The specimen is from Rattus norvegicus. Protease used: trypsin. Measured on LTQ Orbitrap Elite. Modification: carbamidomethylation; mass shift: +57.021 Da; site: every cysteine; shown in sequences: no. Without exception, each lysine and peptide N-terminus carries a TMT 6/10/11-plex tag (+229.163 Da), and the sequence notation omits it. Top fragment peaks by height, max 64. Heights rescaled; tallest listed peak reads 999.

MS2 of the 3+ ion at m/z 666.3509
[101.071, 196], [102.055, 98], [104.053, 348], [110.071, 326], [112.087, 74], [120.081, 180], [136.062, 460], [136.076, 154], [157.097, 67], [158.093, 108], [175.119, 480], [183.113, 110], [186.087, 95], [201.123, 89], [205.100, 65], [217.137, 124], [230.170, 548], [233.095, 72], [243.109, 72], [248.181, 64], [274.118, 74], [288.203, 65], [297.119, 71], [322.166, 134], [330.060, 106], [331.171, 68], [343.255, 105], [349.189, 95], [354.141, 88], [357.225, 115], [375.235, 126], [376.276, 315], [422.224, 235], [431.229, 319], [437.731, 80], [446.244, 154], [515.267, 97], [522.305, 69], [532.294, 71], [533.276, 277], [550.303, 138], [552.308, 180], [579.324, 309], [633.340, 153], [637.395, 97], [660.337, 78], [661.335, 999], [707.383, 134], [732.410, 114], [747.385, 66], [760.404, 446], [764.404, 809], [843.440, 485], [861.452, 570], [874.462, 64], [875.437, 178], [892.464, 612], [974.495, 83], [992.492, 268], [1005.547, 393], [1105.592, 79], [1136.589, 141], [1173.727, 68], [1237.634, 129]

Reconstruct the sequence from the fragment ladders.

The precursor appears at m/z 666.3509 with charge 3+; its neutral mass is 1996.031 Da.

y series, reading in from the C-terminus, initial value water plus a proton (19.018):
y1 175.119: +156.101 = R
y2 288.203: +113.084 = L/I
y3 375.235: +87.032 = S
y4 522.305: +147.070 = F
y5 579.324: +57.019 = G
y6 707.383: +128.059 = Q
y7 764.404: +57.021 = G
y8 892.464: +128.060 = Q
y9 1005.547: +113.083 = L/I
y10 1136.589: +131.042 = M
y11 1237.634: +101.045 = T
Difference between MH+ and the last y ion: 759.40 = residues left unassigned

b ladder (N-terminus first), start = proton (1.007):
b2 446.244: +445.237 = a gap that may be D + T, or E + S, after taking off the terminal +229.16 (this step gives no order)
b3 533.276: +87.032 = S
b4 661.335: +128.059 = Q
b5 760.404: +99.069 = V
b6 861.452: +101.048 = T
b7 992.492: +131.040 = M

Together the steps give [gap 445.237]SQVTMLQGQGFSLR, with each open stretch written as its mass. Mass does not tell L from I, so L stands for either.

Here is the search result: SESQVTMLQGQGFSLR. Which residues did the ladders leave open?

445.237: [TMT6plex]-SE, 445.238 by calculation
Calculated mass 1996.025 Da; observed 1996.031 Da.

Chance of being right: 0.99
Assignments:
661.34 → b4
764.40 → y7
892.46 → y8
861.45 → b6
230.17 → intact tag
843.44 → b6-H2O
175.12 → y1
760.40 → b5
1005.55 → y9
104.05 → immonium M
579.32 → y5
533.28 → b3
992.49 → b7
101.07 → immonium Q
120.08 → immonium F
875.44 → y8-NH3
446.24 → b2
633.34 → a4
1136.59 → y10
707.38 → y6
1237.63 → y11
375.24 → y3
357.23 → y3-H2O
732.41 → a5
183.11 → internal-VT-H2O
158.09 → y1-NH3
102.06 → immonium E
515.27 → b3-H2O
186.09 → internal-QG
201.12 → internal-VT
437.73 → y8-H2O²⁺
112.09 → immonium R-NH3
233.10 → internal-TM
243.11 → internal-GQG
522.31 → y4
747.39 → y7-NH3
288.20 → y2
205.10 → internal-TM-CO